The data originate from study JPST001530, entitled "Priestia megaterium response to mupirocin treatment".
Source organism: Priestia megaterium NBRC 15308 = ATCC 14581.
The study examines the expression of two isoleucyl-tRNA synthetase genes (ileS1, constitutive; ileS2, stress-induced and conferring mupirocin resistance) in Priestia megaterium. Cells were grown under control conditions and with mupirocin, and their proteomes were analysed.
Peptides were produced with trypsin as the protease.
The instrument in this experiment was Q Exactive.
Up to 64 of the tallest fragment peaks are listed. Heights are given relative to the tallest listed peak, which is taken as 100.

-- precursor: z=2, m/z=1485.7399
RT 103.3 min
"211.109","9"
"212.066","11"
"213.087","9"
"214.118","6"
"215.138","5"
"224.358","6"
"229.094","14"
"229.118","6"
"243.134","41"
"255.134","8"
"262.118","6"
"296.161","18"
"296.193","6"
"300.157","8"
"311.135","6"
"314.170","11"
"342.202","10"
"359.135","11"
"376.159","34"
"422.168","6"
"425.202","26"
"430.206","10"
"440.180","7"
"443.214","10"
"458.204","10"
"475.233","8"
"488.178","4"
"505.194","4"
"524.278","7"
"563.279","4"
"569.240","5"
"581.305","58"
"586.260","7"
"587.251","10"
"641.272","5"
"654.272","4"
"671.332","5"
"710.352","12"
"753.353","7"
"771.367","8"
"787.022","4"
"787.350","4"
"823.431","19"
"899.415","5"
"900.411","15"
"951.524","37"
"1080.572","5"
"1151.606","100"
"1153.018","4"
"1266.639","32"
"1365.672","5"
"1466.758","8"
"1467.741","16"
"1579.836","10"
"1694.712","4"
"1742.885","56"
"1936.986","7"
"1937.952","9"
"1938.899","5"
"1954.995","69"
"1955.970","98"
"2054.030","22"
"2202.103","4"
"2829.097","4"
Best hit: EALEVNNFVPDYLTVDAEKLEGTFTR
Confidence in the match: 99%
Formula: C133H204N32O45
Calculated mass: 2969.4658 Da
Intensity explained: 67%
Source protein: Small ribosomal subunit protein uS4 (rpsD, A0A0B6A8F5)
Neutral mass: 2969.465 Da
Stretches of unproven order: E1-L3, V5-F8, P10-D11, T14-V15, T23-R26
Labelled peaks:
- 211.109: int. EV-H2O
- 213.087: int. PD
- 214.118: int. VN
- 215.138: int. LT
- 229.094: int. NN
- 229.118: int. EV
- 243.134: int. LE
- 262.118: int. NF
- 296.161: b(3)-H2O
- 300.157: int. LEG
- 314.170: b(3)
- 342.202: int. LEV
- 425.202: b(4)-H2O
- 443.214: b(4)
- 475.233: int. VNNF
- 524.278: y(4)
- 581.305: y(5)
- 710.352: y(6)
- 753.353: b(7)-NH3
- 823.431: y(7)
- 899.415: b(8)-H2O
- 900.411: b(8)-NH3
- 951.524: y(8)
- 1080.572: y(9)
- 1151.606: y(10)
- 1266.639: y(11)
- 1466.758: y(13)
- 1579.836: y(14)
- 1742.885: y(15)
- 1936.986: y(17)-H2O
- 1937.952: y(17)-NH3
- 1954.995: y(17)
- 2054.030: y(18)